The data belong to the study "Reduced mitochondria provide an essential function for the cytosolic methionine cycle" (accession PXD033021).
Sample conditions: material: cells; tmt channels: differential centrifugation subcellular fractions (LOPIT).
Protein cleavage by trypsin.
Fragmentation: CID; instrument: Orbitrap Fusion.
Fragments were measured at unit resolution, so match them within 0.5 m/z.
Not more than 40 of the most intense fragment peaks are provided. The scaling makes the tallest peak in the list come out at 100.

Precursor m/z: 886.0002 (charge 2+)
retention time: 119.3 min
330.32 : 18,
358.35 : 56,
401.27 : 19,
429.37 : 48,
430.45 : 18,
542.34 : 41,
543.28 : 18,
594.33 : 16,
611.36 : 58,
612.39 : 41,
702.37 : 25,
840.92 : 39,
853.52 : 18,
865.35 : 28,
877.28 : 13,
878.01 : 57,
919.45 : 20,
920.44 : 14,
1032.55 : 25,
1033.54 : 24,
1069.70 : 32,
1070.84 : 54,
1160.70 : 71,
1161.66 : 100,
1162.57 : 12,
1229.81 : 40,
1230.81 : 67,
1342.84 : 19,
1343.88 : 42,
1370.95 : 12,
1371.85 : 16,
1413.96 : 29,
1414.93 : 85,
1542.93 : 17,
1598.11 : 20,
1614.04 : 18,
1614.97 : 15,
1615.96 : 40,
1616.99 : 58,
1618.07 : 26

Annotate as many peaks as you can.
{"b8": 1160.70, "y5": 611.36, "b1": 358.35, "b2": 429.37, "b3": 542.34, "y10": 1229.81, "y9": 1069.70, "y12": 1413.96, "b7": 1032.55, "b4": 702.37, "b6": 919.45, "y11": 1342.84, "y3 or a2": 401.27, "b2+i": 430.45, "a1": 330.32, "b3+i": 543.28, "y5-NH3": 594.33, "b6+i": 920.44, "precursor-H2O²⁺": 877.28, "b10": 1370.95}

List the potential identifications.
(+229.16)-QALC(+57.02)GC(+57.02)LQPLLLR - 0.99

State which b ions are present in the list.
b1, b2, b3, b4, b6, b7, b8 and b10.

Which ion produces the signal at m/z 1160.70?
m/z 1160.70 represents b8, namely the first 8 residues (QALCGCLQ), charge 1+.

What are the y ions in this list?
y5, y9, y10, y11 and y12.